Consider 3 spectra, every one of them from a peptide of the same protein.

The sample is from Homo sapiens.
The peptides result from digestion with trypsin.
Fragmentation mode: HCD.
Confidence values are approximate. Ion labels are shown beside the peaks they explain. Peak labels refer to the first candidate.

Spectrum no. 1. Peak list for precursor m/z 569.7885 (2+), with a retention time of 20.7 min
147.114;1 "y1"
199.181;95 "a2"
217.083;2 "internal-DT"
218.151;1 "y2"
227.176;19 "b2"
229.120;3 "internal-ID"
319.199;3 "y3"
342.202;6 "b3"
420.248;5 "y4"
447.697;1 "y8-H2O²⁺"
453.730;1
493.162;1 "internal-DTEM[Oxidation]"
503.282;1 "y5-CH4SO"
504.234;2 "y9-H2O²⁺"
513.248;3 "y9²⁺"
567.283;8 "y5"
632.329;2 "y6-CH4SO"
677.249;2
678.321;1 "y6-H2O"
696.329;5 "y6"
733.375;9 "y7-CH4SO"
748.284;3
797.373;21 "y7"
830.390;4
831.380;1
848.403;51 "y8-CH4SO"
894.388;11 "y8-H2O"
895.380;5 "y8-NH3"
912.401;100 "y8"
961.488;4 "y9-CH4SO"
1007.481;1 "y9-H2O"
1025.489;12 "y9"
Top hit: LIDTEM[Oxidation]TTAK
Estimated probability: 99%
Could also be: nothing close

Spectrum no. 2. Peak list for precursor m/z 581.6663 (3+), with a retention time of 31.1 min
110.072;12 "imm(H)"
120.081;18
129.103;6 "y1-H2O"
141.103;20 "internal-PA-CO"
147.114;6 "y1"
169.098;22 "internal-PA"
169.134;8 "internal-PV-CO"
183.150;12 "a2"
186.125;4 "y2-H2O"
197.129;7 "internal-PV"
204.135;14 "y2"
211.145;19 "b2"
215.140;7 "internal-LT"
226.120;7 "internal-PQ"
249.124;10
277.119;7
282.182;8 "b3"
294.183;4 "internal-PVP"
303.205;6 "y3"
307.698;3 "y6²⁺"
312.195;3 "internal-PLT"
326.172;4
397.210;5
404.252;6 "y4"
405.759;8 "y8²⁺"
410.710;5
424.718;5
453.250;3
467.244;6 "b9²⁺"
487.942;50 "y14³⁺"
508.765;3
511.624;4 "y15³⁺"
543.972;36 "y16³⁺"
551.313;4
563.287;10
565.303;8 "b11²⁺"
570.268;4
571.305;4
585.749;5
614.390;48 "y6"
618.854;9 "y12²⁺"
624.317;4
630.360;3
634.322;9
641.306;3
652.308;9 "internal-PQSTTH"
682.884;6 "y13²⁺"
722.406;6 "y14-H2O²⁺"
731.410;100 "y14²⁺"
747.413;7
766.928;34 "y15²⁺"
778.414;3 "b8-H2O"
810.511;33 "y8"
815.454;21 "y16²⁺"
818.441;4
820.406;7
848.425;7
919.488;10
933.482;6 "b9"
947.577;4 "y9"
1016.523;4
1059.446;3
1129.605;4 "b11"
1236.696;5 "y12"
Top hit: IPAPQSTTHPVPLTVGK
Estimated probability: 99%
Could also be: nothing close

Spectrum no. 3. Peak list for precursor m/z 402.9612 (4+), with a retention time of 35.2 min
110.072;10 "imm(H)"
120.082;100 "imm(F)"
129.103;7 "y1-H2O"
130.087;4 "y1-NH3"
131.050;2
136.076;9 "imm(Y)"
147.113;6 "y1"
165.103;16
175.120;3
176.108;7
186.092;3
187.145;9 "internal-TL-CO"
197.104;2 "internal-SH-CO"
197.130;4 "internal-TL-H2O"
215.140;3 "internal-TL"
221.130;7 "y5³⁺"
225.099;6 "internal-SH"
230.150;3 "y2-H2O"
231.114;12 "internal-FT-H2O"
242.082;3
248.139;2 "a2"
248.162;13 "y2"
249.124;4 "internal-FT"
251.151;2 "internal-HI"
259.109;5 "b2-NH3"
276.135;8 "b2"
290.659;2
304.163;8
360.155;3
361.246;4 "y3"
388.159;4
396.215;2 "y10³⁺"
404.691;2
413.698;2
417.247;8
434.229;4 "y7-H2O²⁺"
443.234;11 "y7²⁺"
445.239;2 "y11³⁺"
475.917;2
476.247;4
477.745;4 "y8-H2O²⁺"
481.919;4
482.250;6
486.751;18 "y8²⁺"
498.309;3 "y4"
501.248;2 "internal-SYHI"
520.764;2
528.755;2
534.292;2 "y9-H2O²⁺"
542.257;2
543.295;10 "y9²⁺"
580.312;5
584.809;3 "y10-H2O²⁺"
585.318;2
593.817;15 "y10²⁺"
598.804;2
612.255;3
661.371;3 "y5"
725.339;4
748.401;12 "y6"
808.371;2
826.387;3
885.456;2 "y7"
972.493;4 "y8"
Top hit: FQFTLSHSYHITK
Estimated probability: 99%
Could also be: nothing close

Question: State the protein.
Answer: PIH1 domain-containing protein 2 (PIH1D2, Q8WWB5).

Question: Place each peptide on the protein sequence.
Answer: IPAPQSTTHPVPLTVGK (76-92), FQFTLSHSYHITK (140-152), LIDTEMTTAK (291-300).

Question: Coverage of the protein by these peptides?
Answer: The protein has 315 residues and they cover 40 of them (13%).